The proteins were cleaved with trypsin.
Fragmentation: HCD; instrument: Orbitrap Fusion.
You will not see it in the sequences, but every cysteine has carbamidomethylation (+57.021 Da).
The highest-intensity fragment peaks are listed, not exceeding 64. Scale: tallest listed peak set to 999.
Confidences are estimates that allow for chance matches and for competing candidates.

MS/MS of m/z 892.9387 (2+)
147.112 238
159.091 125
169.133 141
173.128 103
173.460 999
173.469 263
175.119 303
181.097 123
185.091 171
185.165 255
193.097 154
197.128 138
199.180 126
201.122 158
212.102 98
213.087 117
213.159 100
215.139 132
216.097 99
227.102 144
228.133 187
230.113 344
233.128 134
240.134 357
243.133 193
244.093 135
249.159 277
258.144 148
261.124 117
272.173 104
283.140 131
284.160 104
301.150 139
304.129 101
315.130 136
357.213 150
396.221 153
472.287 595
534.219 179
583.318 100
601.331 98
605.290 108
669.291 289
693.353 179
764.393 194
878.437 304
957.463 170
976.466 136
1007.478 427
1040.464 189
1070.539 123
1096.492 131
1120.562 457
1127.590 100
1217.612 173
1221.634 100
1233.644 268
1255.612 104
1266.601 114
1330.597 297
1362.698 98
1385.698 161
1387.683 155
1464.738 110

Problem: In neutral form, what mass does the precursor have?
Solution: 1783.863 Da. Working: subtract the proton mass 1.00728 from the m/z, then multiply by 2.

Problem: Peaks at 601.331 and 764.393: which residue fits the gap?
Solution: That is a gap of 163.062, so it matches tyrosine (Y) (residue mass 163.063).

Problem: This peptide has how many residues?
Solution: Number of residues: 15.

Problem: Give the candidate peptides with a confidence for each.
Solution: GYTTELLENYEPSLR (almost certain, 99%)

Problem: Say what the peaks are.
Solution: 175.12 -> y1; 193.10 -> a2; 304.13 -> b3-H2O; 472.29 -> y4; 534.22 -> b5-H2O; 583.32 -> y5-H2O; 601.33 -> y5; 764.39 -> y6; 878.44 -> y7; 1007.48 -> y8; 1120.56 -> y9; 1233.64 -> y10; 1362.70 -> y11

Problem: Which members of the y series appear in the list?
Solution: y1, y4, y5, y6, y7, y8, y9, y10 and y11.